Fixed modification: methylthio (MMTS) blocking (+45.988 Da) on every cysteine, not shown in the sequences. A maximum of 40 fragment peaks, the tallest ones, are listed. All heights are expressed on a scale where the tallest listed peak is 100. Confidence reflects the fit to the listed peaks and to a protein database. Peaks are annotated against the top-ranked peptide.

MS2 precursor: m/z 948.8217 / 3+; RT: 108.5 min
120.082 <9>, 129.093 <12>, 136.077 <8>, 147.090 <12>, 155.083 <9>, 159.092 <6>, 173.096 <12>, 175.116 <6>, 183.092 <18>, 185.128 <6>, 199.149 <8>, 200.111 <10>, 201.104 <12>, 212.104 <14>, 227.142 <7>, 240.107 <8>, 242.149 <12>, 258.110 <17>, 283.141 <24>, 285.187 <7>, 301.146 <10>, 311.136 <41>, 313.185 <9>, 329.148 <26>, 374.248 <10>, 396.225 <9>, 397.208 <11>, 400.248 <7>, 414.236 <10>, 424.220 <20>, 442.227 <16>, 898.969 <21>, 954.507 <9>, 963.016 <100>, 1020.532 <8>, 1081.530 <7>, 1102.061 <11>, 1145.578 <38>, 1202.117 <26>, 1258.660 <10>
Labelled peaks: y3 (374.25) | y16²⁺ (963.02) | y17²⁺ (1020.53) | y18²⁺ (1102.06) | y19²⁺ (1145.58) | y20²⁺ (1202.12) | y21²⁺ (1258.66) | b3 (258.11) | b4 (329.15) | b5 (442.23) | y16-NH3²⁺ (954.51) | b4-H2O (311.14) | b5-H2O (424.22) | a5 (414.24) | AL internal (185.13) | PN internal (212.10) | GAL internal (242.15) | AGAL internal (313.19) | immonium Y (136.08) | immonium W (159.09)
Matches:
* EAGALLSYDPNLRLPLWSSEEEARK (confidence 0.90)
PTMs: none
Theoretical neutral mass: 2843.4454 Da
Backbone bonds with an ion: 8 of 24
Neutral mass: 2843.443 Da

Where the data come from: The sample analysed here came from Solanum tuberosum. Sample details: material: tuber tissue. The sample was digested using trypsin. The instrument used was Q Exactive.